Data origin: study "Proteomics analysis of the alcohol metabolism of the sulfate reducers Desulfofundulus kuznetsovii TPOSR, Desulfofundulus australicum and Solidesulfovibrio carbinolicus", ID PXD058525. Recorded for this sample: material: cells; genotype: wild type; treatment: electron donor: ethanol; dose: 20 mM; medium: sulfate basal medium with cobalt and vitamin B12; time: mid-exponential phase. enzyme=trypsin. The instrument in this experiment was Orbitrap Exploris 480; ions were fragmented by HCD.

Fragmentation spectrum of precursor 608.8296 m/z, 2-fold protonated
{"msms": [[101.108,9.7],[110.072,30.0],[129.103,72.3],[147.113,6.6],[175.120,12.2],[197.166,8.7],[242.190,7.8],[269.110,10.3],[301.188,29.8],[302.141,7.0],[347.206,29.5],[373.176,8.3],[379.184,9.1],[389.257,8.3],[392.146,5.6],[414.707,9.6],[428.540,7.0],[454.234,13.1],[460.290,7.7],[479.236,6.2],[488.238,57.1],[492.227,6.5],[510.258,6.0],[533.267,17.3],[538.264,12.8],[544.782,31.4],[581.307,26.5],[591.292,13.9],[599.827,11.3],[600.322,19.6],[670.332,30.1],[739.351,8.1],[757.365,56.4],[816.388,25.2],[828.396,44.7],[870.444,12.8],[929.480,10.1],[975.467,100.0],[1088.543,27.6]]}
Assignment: KLFASHADTAR
Estimated confidence: 99%
Not ruled out: none found
Modified residues: none; Calculated mass: 1215.6360 Da; Precursor error: +7.1 ppm; Explained intensity: 67%; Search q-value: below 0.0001; Precursor neutral mass: 1215.645 Da; Stretches of unproven order: A7-D8, T9-A10
Assigned peaks: 101.108: a1; 110.072: Imm-H; 175.120: y1; 242.190: b2; 347.206: y3; 379.184: y7 2+; 389.257: b3; 414.707: y8 2+; 460.290: b4; 479.236: y9-H2O 2+; 488.238: y9 2+; 533.267: y5; 544.782: y10 2+; 599.827: parent-H2O 2+; 600.322: parent-NH3 2+; 670.332: y6; 739.351: y7-H2O; 757.365: y7; 828.396: y8; 870.444: b8; 975.467: y9; 1088.543: y10